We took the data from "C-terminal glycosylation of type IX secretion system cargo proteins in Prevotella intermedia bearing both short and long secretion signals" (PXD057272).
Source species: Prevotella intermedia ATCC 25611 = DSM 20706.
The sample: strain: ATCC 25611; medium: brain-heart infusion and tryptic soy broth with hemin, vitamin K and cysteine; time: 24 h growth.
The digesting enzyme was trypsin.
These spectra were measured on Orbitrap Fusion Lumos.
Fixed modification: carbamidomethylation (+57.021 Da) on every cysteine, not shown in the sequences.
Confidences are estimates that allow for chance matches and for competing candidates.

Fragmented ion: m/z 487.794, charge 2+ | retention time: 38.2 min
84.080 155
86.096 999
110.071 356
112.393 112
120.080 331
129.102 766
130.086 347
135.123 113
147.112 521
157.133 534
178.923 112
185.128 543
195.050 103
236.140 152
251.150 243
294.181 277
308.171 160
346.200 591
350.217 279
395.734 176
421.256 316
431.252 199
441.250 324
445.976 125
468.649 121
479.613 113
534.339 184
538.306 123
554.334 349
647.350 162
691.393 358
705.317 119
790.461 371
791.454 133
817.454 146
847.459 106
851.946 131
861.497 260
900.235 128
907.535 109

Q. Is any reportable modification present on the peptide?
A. Modifications to report: none.

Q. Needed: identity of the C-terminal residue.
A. Lysine, i.e. K.

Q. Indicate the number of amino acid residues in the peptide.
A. Its length is 8 residues.

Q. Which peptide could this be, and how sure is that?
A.
- LAVHLFFK, very strong

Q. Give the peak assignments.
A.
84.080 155 immonium K-NH3
86.096 999 immonium L/I
110.071 356 immonium H
112.393 112 ?
120.080 331 immonium F
129.102 766 y1-H2O
130.086 347 y1-NH3
135.123 113 ?
147.112 521 y1
157.133 534 a2
178.923 112 ?
185.128 543 b2
195.050 103 ?
236.140 152 ?
251.150 243 internal HL
294.181 277 y2
308.171 160 internal AVH
346.200 591 y5 2+
350.217 279 internal VHL
395.734 176 y6 2+
421.256 316 b4
431.252 199 y7 2+
441.250 324 y3
445.976 125 ?
468.649 121 ?
479.613 113 ?
534.339 184 b5
538.306 123 ?
554.334 349 y4
647.350 162 ?
691.393 358 y5
705.317 119 ?
790.461 371 y6
791.454 133 ?
817.454 146 ?
847.459 106 ?
851.946 131 ?
861.497 260 y7
900.235 128 ?
907.535 109 ?

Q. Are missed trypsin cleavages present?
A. No missed cleavages.

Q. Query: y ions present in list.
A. y1, y2, y3, y4, y5, y6 and y7.

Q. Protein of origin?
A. DUF1566 domain-containing protein (CTM59_02855, A0A2M8TMB3), residues 207 to 214 (shared; other genes: 12).